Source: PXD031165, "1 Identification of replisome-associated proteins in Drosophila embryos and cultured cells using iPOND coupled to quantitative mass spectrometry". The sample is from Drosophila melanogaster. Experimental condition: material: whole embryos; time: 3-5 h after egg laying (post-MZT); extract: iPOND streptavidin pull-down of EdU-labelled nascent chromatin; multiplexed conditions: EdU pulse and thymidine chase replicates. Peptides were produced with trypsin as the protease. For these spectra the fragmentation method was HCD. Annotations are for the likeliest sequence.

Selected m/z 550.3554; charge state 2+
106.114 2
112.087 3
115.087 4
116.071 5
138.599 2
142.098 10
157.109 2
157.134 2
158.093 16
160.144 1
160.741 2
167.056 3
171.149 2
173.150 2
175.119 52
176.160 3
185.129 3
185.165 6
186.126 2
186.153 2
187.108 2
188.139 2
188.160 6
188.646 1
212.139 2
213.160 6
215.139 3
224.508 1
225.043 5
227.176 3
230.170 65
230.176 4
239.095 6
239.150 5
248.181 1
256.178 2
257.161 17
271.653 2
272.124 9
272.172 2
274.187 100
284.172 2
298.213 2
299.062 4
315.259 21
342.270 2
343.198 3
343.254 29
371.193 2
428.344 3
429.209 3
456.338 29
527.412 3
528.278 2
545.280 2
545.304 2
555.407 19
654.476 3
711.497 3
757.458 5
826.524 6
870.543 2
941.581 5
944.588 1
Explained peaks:
| m/z | ion |
|---|---|
| 175.119 | y1 +R |
| 274.187 | y2 +V |
| 545.304 | y5 +VGD |
| 757.458 | y7 +LV |
| 343.254 | b1 +[+229.1629]-I |
| 456.338 | b2 +L |
| 555.407 | b3 +V |
| 654.476 | b4 +V |
| 711.497 | b5 +G |
| 826.524 | b6 +D |
| 157.109 | y1-H2O |
| 158.093 | y1-NH3 |
| 256.178 | y2-H2O |
| 257.161 | y2-NH3 |
| 429.209 | y4-NH3 |
| 528.278 | y5-NH3 |
| 315.259 | a1 |
| 428.344 | a2 |
| 527.412 | a3 |
| 185.165 | int. LV-CO |
| 213.160 | int. LV |
| 272.124 | int. VGD |
| 371.193 | int. VVGD |
| 112.087 | immonium R-NH3 |
| 230.170 | cleaved tag |
Proposed peptides: {"[+229.1629]-ILVVGDVR": "secure"}
Molecular formula: C47[13C]4H91N12[15N]O13 | Monoisotopic mass: 1098.6964 Da | Error: -0.1 ppm | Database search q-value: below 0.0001 | Observed mass: 1098.696 Da